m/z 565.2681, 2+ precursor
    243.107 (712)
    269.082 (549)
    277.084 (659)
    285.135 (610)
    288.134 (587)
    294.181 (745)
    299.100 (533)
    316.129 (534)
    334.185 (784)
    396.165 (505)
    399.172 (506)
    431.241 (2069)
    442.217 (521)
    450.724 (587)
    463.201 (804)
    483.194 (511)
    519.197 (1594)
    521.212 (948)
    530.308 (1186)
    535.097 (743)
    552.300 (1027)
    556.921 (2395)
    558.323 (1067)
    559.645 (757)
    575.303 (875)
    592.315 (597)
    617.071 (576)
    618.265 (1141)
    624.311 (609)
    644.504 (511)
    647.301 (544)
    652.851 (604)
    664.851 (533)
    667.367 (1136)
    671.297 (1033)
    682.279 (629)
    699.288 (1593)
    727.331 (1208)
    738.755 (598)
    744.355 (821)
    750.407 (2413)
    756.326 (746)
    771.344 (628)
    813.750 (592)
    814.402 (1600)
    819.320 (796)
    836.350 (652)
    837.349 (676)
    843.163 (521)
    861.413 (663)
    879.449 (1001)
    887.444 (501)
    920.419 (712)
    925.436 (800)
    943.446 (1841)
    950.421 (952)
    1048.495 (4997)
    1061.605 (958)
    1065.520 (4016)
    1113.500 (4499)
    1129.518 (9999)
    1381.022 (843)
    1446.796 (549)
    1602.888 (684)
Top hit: WEM[Oxidation]HVHFK
Estimated confidence: firm, 99%
Molecular formula: C53H72N14O12S
Theoretical neutral mass: 1128.5175 Da
Bond coverage: 6 of 7
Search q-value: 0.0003
From protein: Vesicular integral-membrane protein VIP36 (Lman2, Q9DBH5)
Taxon: Mus musculus
Cleavage: one end was not made by the enzyme
Order not shown by the fragments: F7-K8
Identified fragments: 294.181 (y2), 431.241 (y3), 530.308 (y4), 667.367 (y5), 334.185 (y5++), 814.402 (y6), 943.446 (y7), 316.129 (b2), 699.288 (b5), 836.350 (b6), 750.407 (y6-CH4SO), 879.449 (y7-CH4SO), 925.436 (y7-H2O), 288.134 (a2), 671.297 (a5), 1129.518 (prec), 837.349 (b6 13C)

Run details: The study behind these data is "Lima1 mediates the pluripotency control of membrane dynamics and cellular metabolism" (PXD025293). The material is from Mus musculus. Experimental condition: treatment: proximity-dependent biotinylation of Lima1 interactors; extract: anti-biotin antibody enrichment of biotinylated peptides. Protein digestion was performed with trypsin. For these measurements the instrument was timsTOF Pro. The peak lists were processed by MaxQuant, which moves fragments of known charge to their 1+ m/z.